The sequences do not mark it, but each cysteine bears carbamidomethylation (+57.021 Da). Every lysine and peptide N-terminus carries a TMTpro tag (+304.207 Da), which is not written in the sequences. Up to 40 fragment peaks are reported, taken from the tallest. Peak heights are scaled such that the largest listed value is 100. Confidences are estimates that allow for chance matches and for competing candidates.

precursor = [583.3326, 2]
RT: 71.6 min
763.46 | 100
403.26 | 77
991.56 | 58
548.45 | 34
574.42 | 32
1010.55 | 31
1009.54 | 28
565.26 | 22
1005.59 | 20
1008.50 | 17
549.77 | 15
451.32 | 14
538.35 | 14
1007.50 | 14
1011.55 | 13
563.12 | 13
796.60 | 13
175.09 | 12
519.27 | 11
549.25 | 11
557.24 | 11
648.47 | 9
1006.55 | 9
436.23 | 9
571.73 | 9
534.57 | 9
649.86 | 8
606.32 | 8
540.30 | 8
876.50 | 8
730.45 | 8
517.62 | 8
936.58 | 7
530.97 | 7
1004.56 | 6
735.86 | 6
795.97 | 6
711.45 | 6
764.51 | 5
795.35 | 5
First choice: MIVDLDR, confident, 99%
Chemical formula: C44[13C]7H89N11[15N]2O15S; Error: +0.8 ppm; Cleavages seen: 5 of 6; Organism: Streptomyces formicae; Observed mass: 1164.651 Da; Order taken from the database: I2-V3
Ions assigned: 763.46 (b4), 403.26 (y3), 991.56 (b6), 574.42 (precursor-H2O++), 175.09 (y1), 648.47 (b3), 436.23 (b1), 876.50 (b5), 730.45 (y6), 764.51 (b4 13C)

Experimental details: Origin (species): Streptomyces formicae. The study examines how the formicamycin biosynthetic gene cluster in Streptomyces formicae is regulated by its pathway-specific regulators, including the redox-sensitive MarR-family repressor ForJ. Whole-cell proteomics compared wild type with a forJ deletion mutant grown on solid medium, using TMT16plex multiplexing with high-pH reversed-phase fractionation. Sample details: material: whole-cell biomass; medium: SFM agar; time: 5 days growth. Proteins were cut into peptides with trypsin. Precursors were fragmented using CID; instrument: Orbitrap Eclipse. Expect fragment mass errors of up to 0.5 m/z.